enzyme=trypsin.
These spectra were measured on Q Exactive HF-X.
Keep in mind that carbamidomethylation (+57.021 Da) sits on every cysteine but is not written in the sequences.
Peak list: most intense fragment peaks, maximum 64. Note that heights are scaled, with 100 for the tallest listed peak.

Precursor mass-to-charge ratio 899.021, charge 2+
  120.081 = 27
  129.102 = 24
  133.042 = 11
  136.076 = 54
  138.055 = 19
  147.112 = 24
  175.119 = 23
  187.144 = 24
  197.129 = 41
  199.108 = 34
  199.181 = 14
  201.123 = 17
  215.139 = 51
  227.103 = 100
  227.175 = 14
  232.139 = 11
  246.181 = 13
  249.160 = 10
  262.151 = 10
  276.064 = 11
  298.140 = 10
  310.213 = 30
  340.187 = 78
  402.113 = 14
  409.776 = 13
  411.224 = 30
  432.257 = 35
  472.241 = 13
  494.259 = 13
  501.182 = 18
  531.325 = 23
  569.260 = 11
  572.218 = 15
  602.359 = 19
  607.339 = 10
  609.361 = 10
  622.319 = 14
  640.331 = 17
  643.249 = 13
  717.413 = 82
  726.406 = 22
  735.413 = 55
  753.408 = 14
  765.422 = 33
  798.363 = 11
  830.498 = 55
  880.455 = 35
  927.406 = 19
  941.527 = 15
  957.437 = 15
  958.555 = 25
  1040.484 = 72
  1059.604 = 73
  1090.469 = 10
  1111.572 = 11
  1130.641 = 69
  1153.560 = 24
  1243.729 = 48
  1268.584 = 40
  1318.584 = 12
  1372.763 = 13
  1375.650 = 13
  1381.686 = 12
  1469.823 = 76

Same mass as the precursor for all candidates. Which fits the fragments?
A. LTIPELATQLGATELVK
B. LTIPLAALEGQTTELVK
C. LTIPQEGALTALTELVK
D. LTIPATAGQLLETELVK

LTIPELATQLGATELVK (A).

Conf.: 0.99
Peak assignments: int. PE (227.103), y7+ (717.413), int. IPE (340.187), y14+ (1469.823), y10+ (1059.604), y11+ (1130.641), y14++ (735.413), y8+ (830.498), b2+ (215.139), y12+ (1243.729), b2-H2O+ (197.129), int. PE-CO (199.108), int. PELA (411.224), b3-H2O+ (310.213), y9+ (958.555), y1+ (147.112), a2+ (187.144), y1-H2O+ (129.102), y14-H2O++ (726.406), int. PELATQ (640.331), y9-NH3+ (941.527), y2+ (246.181), y13+ (1372.763)